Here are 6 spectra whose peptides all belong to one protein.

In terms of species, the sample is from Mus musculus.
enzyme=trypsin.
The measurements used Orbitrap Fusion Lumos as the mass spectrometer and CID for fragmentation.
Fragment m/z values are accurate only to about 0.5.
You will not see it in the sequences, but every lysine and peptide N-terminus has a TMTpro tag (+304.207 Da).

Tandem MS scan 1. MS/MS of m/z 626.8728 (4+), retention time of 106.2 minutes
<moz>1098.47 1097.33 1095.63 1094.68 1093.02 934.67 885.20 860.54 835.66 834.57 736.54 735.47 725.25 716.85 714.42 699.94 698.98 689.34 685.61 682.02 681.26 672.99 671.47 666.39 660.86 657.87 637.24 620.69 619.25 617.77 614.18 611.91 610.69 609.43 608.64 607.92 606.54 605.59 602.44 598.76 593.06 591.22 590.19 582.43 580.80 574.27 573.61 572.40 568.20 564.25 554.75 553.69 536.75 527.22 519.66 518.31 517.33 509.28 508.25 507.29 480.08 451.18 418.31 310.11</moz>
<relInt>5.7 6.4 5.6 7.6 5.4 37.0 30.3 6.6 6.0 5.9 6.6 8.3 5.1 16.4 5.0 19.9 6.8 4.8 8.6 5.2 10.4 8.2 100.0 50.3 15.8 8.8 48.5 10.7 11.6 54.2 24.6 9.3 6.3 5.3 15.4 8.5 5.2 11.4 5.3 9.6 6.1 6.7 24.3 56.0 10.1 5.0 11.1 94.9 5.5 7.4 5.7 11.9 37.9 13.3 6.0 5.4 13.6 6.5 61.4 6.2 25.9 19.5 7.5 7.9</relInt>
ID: INISQVIAVVGQQNVEGK
Chance of being right: 99%
Peak identities: [(418.31, "b1"), (451.18, "y1"), (508.25, "y2"), (509.28, "y2 13C"), (536.75, "b7^2"), (553.69, "y7^2"), (572.40, "b8^2"), (582.43, "y8^2"), (619.25, "y3-H2O"), (637.24, "y3"), (671.47, "b10^2"), (681.26, "y10^2"), (699.94, "b11^2"), (714.42, "b4-H2O"), (716.85, "y11^2"), (860.54, "b5"), (885.20, "b14^2"), (934.67, "b15^2")]

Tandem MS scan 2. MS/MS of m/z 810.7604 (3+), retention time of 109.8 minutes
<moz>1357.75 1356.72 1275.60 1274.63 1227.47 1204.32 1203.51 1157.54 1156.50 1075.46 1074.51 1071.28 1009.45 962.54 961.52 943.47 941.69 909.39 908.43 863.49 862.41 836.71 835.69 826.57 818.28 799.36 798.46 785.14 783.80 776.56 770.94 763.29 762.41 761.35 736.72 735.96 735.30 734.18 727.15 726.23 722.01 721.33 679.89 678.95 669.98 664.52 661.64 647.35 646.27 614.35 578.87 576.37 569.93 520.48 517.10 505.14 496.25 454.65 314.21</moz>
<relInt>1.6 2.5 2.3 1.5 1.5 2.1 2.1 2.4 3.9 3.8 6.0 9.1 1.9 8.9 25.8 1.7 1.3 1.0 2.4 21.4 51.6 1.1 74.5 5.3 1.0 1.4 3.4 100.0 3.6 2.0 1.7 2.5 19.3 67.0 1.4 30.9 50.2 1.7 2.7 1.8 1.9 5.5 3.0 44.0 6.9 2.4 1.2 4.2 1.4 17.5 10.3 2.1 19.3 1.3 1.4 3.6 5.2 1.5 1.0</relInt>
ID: SIAANM[+15.9949]TFAEIVTPFNIDR
Chance of being right: 99%
Peak identities: [(569.93, "b8-H2O^2"), (576.37, "b3"), (578.87, "b8^2"), (614.35, "b9^2"), (647.35, "b4"), (669.98, "b10-H2O^2"), (678.95, "b10^2"), (735.30, "b11^2"), (761.35, "y6 or b5"), (785.14, "b12^2"), (835.69, "y14^2 or b13^2"), (862.41, "y7"), (863.49, "y7 13C"), (908.43, "b6"), (909.39, "b6 13C"), (961.52, "y8"), (962.54, "y8 13C"), (1009.45, "b7"), (1071.28, "b17^2"), (1074.51, "y9"), (1075.46, "y9 13C"), (1156.50, "b8"), (1157.54, "b8 13C"), (1203.51, "y10"), (1274.63, "y11"), (1356.72, "b10"), (1357.75, "b10 13C")]

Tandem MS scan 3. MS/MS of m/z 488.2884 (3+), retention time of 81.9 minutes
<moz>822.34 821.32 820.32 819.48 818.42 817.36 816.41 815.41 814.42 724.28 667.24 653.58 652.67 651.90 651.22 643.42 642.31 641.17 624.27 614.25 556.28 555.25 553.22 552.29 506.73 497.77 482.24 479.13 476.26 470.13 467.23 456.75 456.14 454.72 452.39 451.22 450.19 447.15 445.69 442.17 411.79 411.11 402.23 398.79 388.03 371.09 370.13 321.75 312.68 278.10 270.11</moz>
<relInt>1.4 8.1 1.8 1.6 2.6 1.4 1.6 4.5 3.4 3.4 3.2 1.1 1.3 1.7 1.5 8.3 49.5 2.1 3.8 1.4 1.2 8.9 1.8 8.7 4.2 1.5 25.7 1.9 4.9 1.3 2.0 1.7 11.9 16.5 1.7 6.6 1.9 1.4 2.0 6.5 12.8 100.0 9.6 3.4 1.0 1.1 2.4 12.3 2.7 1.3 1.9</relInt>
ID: HISPGDTK
Chance of being right: 99%
Peak identities: [(321.75, "b3^2"), (370.13, "b4^2"), (398.79, "b5^2"), (402.23, "y5-H2O^2"), (411.11, "y5^2"), (442.17, "b1"), (451.22, "y1"), (452.39, "y1 13C"), (454.72, "y6^2"), (456.14, "b6^2"), (482.24, "p-H2O^3"), (506.73, "b7^2"), (552.29, "y2"), (553.22, "y2 13C"), (555.25, "b2"), (556.28, "b2 13C"), (624.27, "b3-H2O"), (642.31, "b3"), (643.42, "b3 13C"), (667.24, "y3"), (724.28, "y4"), (821.32, "y5"), (822.34, "y5 13C")]

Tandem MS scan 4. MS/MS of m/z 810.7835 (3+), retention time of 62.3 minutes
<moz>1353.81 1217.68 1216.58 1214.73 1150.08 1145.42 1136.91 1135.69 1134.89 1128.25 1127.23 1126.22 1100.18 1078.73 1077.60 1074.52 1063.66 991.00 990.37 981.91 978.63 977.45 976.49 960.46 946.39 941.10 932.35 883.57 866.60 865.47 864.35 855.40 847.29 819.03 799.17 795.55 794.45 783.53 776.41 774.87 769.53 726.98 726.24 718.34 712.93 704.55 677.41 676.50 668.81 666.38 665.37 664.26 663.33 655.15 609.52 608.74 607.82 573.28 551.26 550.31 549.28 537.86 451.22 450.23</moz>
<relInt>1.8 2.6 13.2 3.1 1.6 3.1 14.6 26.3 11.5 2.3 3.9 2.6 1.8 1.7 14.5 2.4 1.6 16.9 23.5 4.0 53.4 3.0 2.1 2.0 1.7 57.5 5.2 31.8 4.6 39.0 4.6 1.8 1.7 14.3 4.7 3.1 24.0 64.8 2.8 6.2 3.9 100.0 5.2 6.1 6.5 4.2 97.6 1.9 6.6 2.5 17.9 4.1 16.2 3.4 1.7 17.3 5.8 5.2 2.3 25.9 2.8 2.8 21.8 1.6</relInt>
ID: RNEQNGAAAHVIAEDVK
Chance of being right: 99%
Peak identities: [(451.22, "y1"), (537.86, "b7^2"), (550.31, "y2"), (551.26, "y2 13C"), (573.28, "b8^2"), (607.82, "y8^2"), (608.74, "b9^2"), (665.37, "y3"), (666.38, "y3 13C"), (677.41, "b10^2"), (726.98, "b11^2"), (776.41, "y4-H2O"), (783.53, "b12^2"), (794.45, "y4"), (795.55, "y4 13C"), (819.03, "b13^2"), (865.47, "y5"), (866.60, "y5 13C"), (883.57, "b14^2"), (941.10, "b15^2"), (976.49, "y16-H2O^2"), (978.63, "y6"), (990.37, "b16^2"), (1074.52, "b7"), (1077.60, "y7"), (1078.73, "y7 13C"), (1145.42, "b8"), (1214.73, "y8"), (1216.58, "b9"), (1217.68, "b9 13C")]

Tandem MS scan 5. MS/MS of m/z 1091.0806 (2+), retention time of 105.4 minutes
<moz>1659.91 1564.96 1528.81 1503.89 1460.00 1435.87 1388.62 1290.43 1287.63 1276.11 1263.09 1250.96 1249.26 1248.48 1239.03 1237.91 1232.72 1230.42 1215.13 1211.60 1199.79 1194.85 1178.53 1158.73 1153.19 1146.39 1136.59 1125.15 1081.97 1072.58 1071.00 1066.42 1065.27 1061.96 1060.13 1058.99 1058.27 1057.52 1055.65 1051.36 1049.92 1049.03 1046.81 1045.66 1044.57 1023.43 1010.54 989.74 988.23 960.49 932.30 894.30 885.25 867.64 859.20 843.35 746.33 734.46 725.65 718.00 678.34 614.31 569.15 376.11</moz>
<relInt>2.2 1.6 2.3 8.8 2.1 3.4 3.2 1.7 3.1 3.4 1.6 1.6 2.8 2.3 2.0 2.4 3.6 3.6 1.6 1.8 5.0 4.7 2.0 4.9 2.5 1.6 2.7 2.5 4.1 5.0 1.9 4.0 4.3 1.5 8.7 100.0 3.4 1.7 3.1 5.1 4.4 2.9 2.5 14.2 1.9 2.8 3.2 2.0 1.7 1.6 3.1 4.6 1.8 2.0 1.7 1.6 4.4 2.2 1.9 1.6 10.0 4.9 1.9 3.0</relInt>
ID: ALQEWILETDGVSLM[+15.9949]R
Chance of being right: 99%
Peak identities: [(376.11, "b1"), (678.34, "y6"), (746.33, "b4"), (894.30, "y8"), (1023.43, "y9"), (1045.66, "b6"), (1046.81, "b6 13C"), (1136.59, "y10"), (1158.73, "b7"), (1232.72, "y11-NH3"), (1287.63, "b8"), (1388.62, "b9"), (1435.87, "y12"), (1503.89, "b10"), (1659.91, "b12")]

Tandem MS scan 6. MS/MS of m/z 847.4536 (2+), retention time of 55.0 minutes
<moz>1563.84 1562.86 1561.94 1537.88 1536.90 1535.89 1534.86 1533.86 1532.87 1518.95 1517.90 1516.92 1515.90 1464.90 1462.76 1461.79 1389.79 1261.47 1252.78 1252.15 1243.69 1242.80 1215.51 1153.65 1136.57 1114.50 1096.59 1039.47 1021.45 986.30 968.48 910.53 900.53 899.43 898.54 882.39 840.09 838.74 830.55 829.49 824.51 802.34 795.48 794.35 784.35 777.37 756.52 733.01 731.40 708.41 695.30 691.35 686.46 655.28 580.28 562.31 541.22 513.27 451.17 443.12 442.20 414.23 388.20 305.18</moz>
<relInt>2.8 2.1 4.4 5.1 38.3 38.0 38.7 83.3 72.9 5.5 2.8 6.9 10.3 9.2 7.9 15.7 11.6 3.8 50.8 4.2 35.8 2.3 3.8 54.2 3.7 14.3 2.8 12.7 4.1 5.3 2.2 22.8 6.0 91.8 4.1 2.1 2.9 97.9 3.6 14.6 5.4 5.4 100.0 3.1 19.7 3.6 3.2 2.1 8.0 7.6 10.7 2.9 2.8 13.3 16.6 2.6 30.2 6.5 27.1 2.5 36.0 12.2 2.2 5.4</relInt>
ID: HVNEDSQEK
Chance of being right: 99%
Peak identities: [(414.23, "a1"), (442.20, "b1"), (443.12, "b1 13C"), (451.17, "y1"), (513.27, "a2"), (541.22, "b2"), (562.31, "y2-H2O"), (580.28, "y2"), (655.28, "b3"), (691.35, "y3-NH3"), (708.41, "y3"), (777.37, "y4-H2O"), (784.35, "b4"), (795.48, "y4"), (838.74, "p-H2O^2"), (882.39, "b5-NH3"), (899.43, "b5"), (900.53, "b5 13C"), (910.53, "y5"), (968.48, "b6-H2O"), (986.30, "b6"), (1021.45, "y6-H2O"), (1039.47, "y6"), (1096.59, "b7-H2O"), (1114.50, "b7"), (1136.57, "y7-NH3"), (1153.65, "y7"), (1215.51, "a8"), (1243.69, "b8"), (1252.78, "y8")]

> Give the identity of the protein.
DNA-directed RNA polymerase II subunit RPB1 (Polr2a, P08775).